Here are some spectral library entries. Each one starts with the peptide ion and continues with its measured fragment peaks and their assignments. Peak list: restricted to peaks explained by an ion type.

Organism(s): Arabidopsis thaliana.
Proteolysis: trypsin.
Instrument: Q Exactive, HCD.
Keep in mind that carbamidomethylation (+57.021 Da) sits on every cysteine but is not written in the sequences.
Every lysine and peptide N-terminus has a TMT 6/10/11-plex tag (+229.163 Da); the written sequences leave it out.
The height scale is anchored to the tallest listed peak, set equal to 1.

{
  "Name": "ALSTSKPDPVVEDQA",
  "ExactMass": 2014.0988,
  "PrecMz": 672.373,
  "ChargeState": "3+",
  "data": [[169.132, 0.032, "int PV-28"], [197.128, 0.038, "int PV"], [200.103, 0.067, "y2-18"], [201.087, 0.129, "y2-17"], [201.122, 0.028, "int LS"], [213.087, 0.042, "int PD"], [218.112, 0.033, "y2"], [227.066, 0.054, "int ED-18"], [229.118, 0.051, "int VE"], [230.170, 0.071, "tag ion"], [244.092, 0.084, "int DQ"], [245.075, 0.014, "int ED"], [301.206, 0.050, "b1"], [316.113, 0.059, "y3-17"], [344.143, 0.022, "int VED"], [409.208, 0.015, "int PDPV"], [414.290, 0.030, "b2"], [501.322, 0.030, "b3"], [514.824, 0.019, "b6-18^2+"], [523.833, 0.328, "b6^2+"], [572.359, 0.020, "b7^2+"], [574.375, 0.043, "a4"], [584.360, 0.014, "b4-18"], [602.369, 0.014, "b4"], [620.867, 0.034, "b8-18^2+"], [629.873, 1.000, "b8^2+"], [678.400, 0.092, "b9^2+"], [689.401, 0.025, "b5"], [727.935, 0.373, "b10^2+"], [777.466, 0.125, "b11^2+"], [841.993, 0.067, "b12^2+"], [899.501, 0.059, "b13^2+"], [900.004, 0.079, "b13^2+ M+1"], [1046.657, 0.020, "b6"]]
}
P(correct): 99%

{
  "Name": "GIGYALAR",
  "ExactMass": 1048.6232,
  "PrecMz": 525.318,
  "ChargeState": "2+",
  "data": [[136.075, 0.113, "imm. Y"], [158.092, 0.179, "y1-17"], [175.119, 1.000, "y1"], [229.129, 0.189, "y2-17"], [230.169, 0.473, "tag ion"], [287.191, 0.139, "b1"], [292.127, 0.050, "int GYA"], [342.211, 0.071, "y3-17"], [372.278, 0.100, "a2"], [400.275, 0.099, "b2"], [430.273, 0.058, "y4"], [457.295, 0.189, "b3"], [516.309, 0.087, "precursor-18^2+"], [592.365, 0.117, "a4"], [620.360, 0.434, "b4"], [650.361, 0.201, "y6"], [663.398, 0.098, "a5"], [691.397, 0.967, "b5"], [763.441, 0.081, "y7"], [804.481, 0.415, "b6"], [847.521, 0.047, "a7"], [875.508, 0.281, "b7"]]
}
P(correct): 99%

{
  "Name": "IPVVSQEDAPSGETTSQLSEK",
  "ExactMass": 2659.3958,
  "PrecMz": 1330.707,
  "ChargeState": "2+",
  "data": [[169.133, 0.109, "int PV-28"], [197.128, 0.146, "int PV"], [216.097, 0.029, "int SQ"], [230.170, 0.966, "tag ion"], [296.196, 0.074, "int PVV"], [315.259, 0.581, "a1"], [343.253, 1.000, "b1"], [371.153, 0.045, "int DAPS"], [376.274, 0.247, "y1"], [440.306, 0.081, "b2"], [505.321, 0.082, "y2"], [511.286, 0.041, "int PVVSQ"], [511.377, 0.090, "a3"], [539.375, 0.291, "b3"], [592.348, 0.322, "y3"], [610.451, 0.079, "a4"], [638.444, 0.270, "b4"], [640.326, 0.037, "int PVVSQE"], [705.435, 0.168, "y4"], [725.473, 0.104, "b5"], [746.892, 0.028, "y12^2+"], [747.387, 0.029, "y12^2+ M+1"], [825.538, 0.026, "a6"], [833.492, 0.075, "y5"], [853.533, 0.083, "b6"], [920.523, 0.133, "y6"], [982.585, 0.087, "b7"], [1021.575, 0.109, "y7"], [1097.602, 0.350, "b8"], [1122.613, 0.112, "y8"], [1151.061, 0.027, "y20-17^2+"], [1151.562, 0.049, "y20-17^2+ M+1"], [1159.579, 0.038, "y20^2+"], [1160.077, 0.063, "y20^2+ M+1"], [1168.635, 0.190, "b9"], [1251.665, 0.045, "y9"], [1308.697, 0.098, "y10"], [1321.679, 0.056, "precursor-18^2+"], [1322.204, 0.109, "precursor-17^2+"], [1395.707, 0.049, "y11"], [1475.725, 0.028, "y12-17"], [1492.765, 0.286, "y12"], [1563.800, 0.172, "y13"], [1678.821, 0.025, "y14"]]
}
P(correct): 99%

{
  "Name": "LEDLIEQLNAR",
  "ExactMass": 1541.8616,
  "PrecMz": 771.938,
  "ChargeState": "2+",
  "data": [[158.092, 0.086, "y1-17"], [175.119, 0.357, "y1"], [186.087, 0.048, "int NA"], [229.131, 0.072, "y2-17"], [230.170, 0.629, "tag ion"], [240.097, 0.069, "int EQ-18"], [246.156, 0.075, "y2"], [258.107, 0.063, "int EQ"], [315.259, 0.276, "a1"], [343.173, 0.134, "y3-17"], [343.253, 0.306, "b1"], [360.201, 0.057, "y3"], [444.302, 0.065, "a2"], [456.259, 0.053, "y4-17"], [472.297, 0.225, "b2"], [473.280, 0.101, "y4"], [584.316, 0.058, "y5-17"], [587.323, 1.000, "b3"], [601.341, 0.405, "y5"], [700.407, 0.586, "b4"], [730.385, 0.213, "y6"], [762.934, 0.160, "precursor-18^2+"], [785.500, 0.049, "a5"], [813.493, 0.588, "b5"], [843.466, 0.203, "y7"], [914.539, 0.056, "a6"], [942.533, 0.579, "b6"], [956.551, 0.967, "y8"], [1042.594, 0.055, "a7"], [1054.560, 0.051, "y9-17"], [1070.593, 0.377, "b7"], [1071.584, 0.558, "y9"], [1182.617, 0.054, "y10-18"], [1183.668, 0.133, "b8"], [1200.621, 0.468, "y10"], [1297.719, 0.106, "b9"]]
}
P(correct): 99%

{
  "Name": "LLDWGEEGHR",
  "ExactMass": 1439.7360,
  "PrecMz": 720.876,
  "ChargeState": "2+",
  "data": [[110.071, 0.534, "imm. H"], [175.119, 0.468, "y1"], [230.170, 1.000, "tag ion"], [315.257, 0.195, "a1"], [343.254, 0.319, "b1"], [369.199, 0.316, "y3"], [456.338, 0.132, "b2"], [498.240, 0.176, "y4"], [571.364, 0.701, "b3"], [684.303, 0.103, "y6"], [712.366, 0.224, "precursor-17^2+"], [757.441, 0.106, "b4"], [814.455, 0.159, "b5"], [870.381, 0.784, "y7"], [943.505, 0.188, "b6"], [985.414, 0.139, "y8"], [1072.548, 0.146, "b7"], [1129.573, 0.157, "b8"], [1266.625, 0.149, "b9"]]
}
P(correct): 99%